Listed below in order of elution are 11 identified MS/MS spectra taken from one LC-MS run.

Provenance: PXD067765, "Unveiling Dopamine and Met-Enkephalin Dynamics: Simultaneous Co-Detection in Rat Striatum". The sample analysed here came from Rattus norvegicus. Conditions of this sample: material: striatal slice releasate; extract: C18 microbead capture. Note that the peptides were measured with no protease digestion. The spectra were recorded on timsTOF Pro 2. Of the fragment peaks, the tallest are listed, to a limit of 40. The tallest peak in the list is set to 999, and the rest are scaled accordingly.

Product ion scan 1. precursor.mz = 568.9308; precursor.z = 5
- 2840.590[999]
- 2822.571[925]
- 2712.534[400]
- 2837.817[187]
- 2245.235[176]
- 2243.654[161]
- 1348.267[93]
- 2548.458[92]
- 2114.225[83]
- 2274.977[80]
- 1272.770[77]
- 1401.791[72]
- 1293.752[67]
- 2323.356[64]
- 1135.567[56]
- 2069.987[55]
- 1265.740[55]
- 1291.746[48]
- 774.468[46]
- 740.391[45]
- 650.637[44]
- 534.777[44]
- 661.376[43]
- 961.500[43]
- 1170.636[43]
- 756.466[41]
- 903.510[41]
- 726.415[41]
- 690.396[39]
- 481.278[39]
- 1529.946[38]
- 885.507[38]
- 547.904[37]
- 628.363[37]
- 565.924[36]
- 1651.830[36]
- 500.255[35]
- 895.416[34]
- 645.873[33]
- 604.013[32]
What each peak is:
  661.376 y5
  774.468 y6
  903.510 y7
  1272.770 y10
  1401.791 y11
  1529.946 y12
  2712.534 y22
  726.415 b6
  604.013 b15^3
  756.466 y6-18
  885.507 y7-18
  628.363 y10-17^2
  2323.356 y19-17
  1348.267 y22-17^2
  1293.752 b11-18
  2548.458 b21-17
Potential peptides:
1) KDEKPKKEEAKKEIKKEIKKEEK | 90%
Modified residues: none
Bond coverage: 9 of 22
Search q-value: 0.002
From protein: Microtubule-associated protein 1B (Map1b, P15205)
Species: Rattus norvegicus

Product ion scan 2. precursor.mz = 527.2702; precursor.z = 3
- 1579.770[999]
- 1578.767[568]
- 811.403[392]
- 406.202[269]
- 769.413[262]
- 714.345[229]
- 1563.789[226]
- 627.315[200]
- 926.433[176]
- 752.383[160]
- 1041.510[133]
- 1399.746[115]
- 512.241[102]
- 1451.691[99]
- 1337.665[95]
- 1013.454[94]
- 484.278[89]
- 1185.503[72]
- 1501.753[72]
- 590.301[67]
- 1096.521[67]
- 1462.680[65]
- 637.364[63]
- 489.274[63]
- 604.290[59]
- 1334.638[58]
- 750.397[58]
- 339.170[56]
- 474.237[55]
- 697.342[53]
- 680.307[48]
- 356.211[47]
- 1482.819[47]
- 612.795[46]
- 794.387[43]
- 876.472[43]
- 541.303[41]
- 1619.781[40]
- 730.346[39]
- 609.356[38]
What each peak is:
  627.315 y5
  714.345 y6
  811.403 y7
  406.202 y7^2
  926.433 y8
  1096.521 y10
  612.795 y11^2
  1337.665 y12
  1451.691 y13
  484.278 b4
  541.303 b5
  769.413 b7
  604.290 y11-17^2
  637.364 b6-17
  752.383 b7-17
Potential peptides:
1) KNLQGLDPSHRISD | 99%
Modified residues: none
Bond coverage: 9 of 13
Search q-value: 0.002
From protein: Cholecystokinin (Cck, P01355)
Species: Rattus norvegicus

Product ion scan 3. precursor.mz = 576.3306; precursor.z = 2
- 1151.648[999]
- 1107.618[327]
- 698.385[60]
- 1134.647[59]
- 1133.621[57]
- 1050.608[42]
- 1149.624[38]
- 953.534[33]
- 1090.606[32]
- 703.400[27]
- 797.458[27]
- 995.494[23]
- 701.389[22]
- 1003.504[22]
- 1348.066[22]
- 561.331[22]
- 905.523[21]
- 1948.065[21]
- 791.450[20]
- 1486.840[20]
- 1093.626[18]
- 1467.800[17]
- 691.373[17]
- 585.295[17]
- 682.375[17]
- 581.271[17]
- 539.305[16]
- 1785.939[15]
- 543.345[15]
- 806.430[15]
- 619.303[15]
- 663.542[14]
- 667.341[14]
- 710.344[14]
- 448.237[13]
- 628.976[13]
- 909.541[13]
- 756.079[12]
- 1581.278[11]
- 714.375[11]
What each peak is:
  448.237 y4
  561.331 y5
  698.385 y6
  797.458 y7
  953.534 y8
  1050.608 y9
  791.450 b7
  1151.648 precursor
Potential peptides:
1) TPRVHISSVR | 90%
Modified residues: none
Bond coverage: 7 of 9
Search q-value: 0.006
From protein: Neurofilament light polypeptide (Nefl, P19527)
Species: Rattus norvegicus

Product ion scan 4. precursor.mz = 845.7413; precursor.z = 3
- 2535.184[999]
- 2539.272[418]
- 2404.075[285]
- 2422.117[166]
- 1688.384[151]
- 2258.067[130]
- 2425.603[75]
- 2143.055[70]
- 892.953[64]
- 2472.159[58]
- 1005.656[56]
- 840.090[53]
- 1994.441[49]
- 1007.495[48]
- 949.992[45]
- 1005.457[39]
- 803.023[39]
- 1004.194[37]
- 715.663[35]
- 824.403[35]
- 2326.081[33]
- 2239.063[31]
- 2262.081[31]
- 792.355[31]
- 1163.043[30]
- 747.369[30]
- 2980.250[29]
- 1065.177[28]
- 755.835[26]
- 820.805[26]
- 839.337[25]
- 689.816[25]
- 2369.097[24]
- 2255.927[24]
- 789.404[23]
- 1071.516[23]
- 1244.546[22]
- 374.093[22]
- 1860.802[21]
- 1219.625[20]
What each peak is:
  755.835 y12^2
  1163.043 y20^2
  2422.117 y21
  747.369 b14^2
  892.953 b16^2
  1071.516 b19^2
  2404.075 b21
  1007.495 b10-18
  2239.063 b20-18
  824.403 precursor-64^3
  840.090 precursor-17^3
  2535.184 precursor
Potential peptides:
1) IPAGSLKNEDTPNRQYLDEDM(+15.99)L | 90%
Modified residues: oxidation on M21
Bond coverage: 7 of 21
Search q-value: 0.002
From protein: Secretogranin-2 (Scg2, P10362)
Species: Rattus norvegicus

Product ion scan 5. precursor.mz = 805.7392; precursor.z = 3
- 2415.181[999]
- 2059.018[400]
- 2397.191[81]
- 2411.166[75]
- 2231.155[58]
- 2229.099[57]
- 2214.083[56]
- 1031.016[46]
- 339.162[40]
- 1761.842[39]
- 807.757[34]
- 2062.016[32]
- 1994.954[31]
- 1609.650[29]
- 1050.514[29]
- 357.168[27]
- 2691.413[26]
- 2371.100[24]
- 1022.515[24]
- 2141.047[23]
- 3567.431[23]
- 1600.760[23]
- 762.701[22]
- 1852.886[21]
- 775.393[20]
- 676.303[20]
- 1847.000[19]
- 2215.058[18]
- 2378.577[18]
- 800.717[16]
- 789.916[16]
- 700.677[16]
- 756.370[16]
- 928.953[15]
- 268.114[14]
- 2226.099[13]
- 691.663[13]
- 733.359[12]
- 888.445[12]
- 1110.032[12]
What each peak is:
  676.303 y6
  775.393 y7
  888.445 y8
  1761.842 y16
  2059.018 y19
  2231.155 y21
  357.168 b4
  2214.083 y21-17
  339.162 b4-18
  733.359 b8-18
  1994.954 b20-18
  2415.181 precursor
  2215.058 y21-17 13C
Potential peptides:
1) SPTAPLSPM(+15.99)SPPGYKLVTGDRNN | 90%
Modified residues: oxidation on M9
Bond coverage: 6 of 22
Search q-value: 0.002
From protein: Gap junction alpha-1 protein (Gja1, P08050)
Species: Rattus norvegicus

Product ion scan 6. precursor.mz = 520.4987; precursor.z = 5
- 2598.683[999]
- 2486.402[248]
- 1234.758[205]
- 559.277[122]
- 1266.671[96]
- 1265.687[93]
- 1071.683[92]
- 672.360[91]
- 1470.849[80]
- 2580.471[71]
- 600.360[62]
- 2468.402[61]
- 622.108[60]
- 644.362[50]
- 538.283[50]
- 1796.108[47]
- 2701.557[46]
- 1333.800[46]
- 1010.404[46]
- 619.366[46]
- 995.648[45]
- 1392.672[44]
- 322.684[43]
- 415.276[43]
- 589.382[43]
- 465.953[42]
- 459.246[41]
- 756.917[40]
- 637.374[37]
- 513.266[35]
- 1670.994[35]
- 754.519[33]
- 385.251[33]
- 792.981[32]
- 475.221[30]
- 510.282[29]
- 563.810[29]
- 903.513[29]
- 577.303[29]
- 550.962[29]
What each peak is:
  415.276 y7^2
  1071.683 y9
  1234.758 y10
  1333.800 y11
  1470.849 y12
  1670.994 y14
  600.360 y15^3
  559.277 b5
  672.360 b6
  1265.687 b11
  2468.402 y21-17
  644.362 a6
  385.251 internal-KQK
  1266.671 b11 13C
Potential peptides:
1) ISRDSIQKSLHVYLEKLKQKKG | 90%
Modified residues: none
Bond coverage: 9 of 21
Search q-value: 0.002
From protein: Enoyl-CoA delta isomerase 1, mitochondrial (Eci1, P23965)
Species: Rattus norvegicus

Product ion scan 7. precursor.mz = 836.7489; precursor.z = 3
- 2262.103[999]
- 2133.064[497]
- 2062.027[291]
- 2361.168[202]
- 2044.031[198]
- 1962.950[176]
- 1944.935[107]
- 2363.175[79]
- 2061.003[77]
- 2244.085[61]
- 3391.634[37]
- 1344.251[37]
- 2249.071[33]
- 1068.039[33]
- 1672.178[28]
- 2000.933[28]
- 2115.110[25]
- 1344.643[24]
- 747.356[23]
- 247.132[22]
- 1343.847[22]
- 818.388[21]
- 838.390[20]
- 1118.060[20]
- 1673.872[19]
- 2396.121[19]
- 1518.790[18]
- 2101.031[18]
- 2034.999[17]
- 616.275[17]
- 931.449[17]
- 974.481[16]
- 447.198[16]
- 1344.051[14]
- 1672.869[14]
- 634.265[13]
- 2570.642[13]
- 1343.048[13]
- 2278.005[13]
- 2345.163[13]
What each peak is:
  247.132 y2
  447.198 y4
  634.265 b5
  747.356 b6
  818.388 b7
  1518.790 b13
  931.449 b18^2
  1962.950 b19
  2062.027 b20
  2133.064 b21
  2262.103 b22
  2361.168 b23
  1672.869 y17-18
  2101.031 y21-18
  1944.935 b19-18
  2044.031 b20-18
  2244.085 b22-18
  1673.872 y17-18 13C
Potential peptides:
1) LFEEDIADKSKLEGAGSATVAEVE | 90%
Modified residues: none
Bond coverage: 10 of 23
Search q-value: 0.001
From protein: Microtubule-associated protein 2 (Map2, P15146)
Species: Rattus norvegicus

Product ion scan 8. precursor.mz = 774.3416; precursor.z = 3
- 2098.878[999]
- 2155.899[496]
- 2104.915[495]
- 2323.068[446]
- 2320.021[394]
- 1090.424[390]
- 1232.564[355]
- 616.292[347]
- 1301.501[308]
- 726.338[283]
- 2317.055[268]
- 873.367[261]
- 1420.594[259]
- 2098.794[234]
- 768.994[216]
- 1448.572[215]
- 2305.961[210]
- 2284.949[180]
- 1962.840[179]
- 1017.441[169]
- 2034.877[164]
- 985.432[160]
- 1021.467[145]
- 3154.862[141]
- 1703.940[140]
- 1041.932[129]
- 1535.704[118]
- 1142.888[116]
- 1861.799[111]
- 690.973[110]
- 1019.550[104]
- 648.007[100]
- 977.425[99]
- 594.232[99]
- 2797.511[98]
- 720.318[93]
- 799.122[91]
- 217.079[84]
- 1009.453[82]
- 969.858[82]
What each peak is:
  726.338 y6
  616.292 y10^2
  1861.799 y15
  1962.840 y16
  1017.441 y17^2
  2104.915 y18
  217.079 b2
  1090.424 b10
  594.232 b11^2
  1301.501 b12
  1448.572 b13
  985.432 b17^2
  2098.878 b18
  2155.899 b19
  2034.877 b18-64
  1420.594 a13
Potential peptides:
1) SEAATDREDDPNFFKM(+15.99)VEGF | 99%
Modified residues: oxidation on M16
Bond coverage: 12 of 19
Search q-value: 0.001
From protein: Glutamate dehydrogenase 1, mitochondrial (Glud1, P10860)
Species: Rattus norvegicus

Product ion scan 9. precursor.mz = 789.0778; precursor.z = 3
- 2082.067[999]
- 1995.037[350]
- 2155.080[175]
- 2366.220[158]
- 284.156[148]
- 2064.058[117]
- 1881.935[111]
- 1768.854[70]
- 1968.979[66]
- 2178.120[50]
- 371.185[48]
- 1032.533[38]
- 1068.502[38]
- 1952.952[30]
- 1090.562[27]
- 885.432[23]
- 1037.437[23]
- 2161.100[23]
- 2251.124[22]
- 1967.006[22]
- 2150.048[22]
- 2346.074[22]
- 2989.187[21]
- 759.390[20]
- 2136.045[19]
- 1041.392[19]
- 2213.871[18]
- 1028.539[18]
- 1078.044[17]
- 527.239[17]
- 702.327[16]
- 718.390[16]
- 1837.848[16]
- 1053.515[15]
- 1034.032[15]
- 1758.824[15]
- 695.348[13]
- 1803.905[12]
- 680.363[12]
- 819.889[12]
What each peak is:
  284.156 y3
  371.185 y4
  2155.080 y19
  1078.044 y19^2
  695.348 b6
  1768.854 b15
  1881.935 b16
  1995.037 b17
  2082.067 b18
  2064.058 b18-18
  1032.533 b18-18^2
  2161.100 b19-18
Potential peptides:
1) LPPEEEDKLTRSPFEIISPPA | 90%
Modified residues: none
Bond coverage: 6 of 20
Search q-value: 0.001

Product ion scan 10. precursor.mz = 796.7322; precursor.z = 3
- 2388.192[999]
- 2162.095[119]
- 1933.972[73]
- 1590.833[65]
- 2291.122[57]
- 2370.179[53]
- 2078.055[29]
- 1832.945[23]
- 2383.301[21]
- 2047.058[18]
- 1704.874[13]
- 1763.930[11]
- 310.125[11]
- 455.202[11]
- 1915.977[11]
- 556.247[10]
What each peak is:
  1704.874 y14
  1832.945 y15
  1933.972 y16
  2047.058 y17
  2162.095 y18
  2291.122 y19
  455.202 b4
  556.247 b5
  1915.977 y16-18
  2388.192 precursor
Potential peptides:
1) PEDLTQDFEELKREERGLLA | 90%
Modified residues: none
Bond coverage: 6 of 19
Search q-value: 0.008

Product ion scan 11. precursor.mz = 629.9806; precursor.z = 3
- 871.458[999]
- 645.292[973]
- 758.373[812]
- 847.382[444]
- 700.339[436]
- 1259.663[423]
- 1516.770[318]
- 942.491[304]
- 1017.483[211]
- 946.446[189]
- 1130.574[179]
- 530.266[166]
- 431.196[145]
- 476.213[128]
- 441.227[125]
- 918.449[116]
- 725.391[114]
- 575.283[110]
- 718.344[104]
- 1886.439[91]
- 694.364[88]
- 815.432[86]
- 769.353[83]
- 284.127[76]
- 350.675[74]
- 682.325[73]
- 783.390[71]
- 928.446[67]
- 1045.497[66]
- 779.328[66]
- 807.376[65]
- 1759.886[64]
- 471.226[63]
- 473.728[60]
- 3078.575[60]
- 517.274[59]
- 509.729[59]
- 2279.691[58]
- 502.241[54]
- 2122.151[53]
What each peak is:
  284.127 y2
  431.196 y3
  530.266 y4
  645.292 y5
  758.373 y6
  871.458 y7
  942.491 y8
  694.364 y12^2
  1516.770 y13
  815.432 y14^2
  700.339 b6
  350.675 b6^2
  847.382 b7
  946.446 b8
  473.728 b8^2
  1017.483 b9
  1130.574 b10
  682.325 b6-18
  783.390 b7-64
  928.446 b8-18
  918.449 a8
  476.213 internal-EKAM(+15.99)
Potential peptides:
1) (+42.01)-SELEKAM(+15.99)VALIDVFHQ | 99%
Modified residues: acetylation on the N-terminus and oxidation on M7
Bond coverage: 12 of 15
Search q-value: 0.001
From protein: Protein S100-B (S100b, P04631)
Species: Rattus norvegicus